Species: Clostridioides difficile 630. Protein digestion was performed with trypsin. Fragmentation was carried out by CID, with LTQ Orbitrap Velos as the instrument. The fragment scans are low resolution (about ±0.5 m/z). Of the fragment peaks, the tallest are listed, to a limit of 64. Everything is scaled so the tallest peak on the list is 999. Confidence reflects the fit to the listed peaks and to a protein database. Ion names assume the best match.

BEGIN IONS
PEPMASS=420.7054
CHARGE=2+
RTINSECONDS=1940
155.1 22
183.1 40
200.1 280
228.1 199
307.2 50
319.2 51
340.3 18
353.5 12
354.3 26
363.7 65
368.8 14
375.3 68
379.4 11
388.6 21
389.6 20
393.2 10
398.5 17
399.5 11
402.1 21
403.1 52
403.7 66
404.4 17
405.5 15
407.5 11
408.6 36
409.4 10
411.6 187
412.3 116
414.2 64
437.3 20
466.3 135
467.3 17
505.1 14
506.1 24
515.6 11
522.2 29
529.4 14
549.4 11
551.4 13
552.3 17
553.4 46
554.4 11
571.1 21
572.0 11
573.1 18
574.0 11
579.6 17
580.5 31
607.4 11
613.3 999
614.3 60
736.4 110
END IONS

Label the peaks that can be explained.
m/z 319.2: y_3
m/z 466.3: y_4
m/z 613.3: y_5
m/z 307.2: y_5^2+
m/z 363.7: y_6^2+
m/z 228.1: b_2
m/z 375.3: b_3
m/z 522.2: b_4
m/z 200.1: a_2
m/z 411.6: p-H2O^2+
m/z 467.3: y_4 M+1
m/z 614.3: y_5 M+1

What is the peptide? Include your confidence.
NLFM[Oxidation]GSR (prob. 0.99)

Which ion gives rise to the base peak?
You are looking at y_5 at m/z 613.3, which corresponds to the last 5 residues (FMGSR), charge 1+.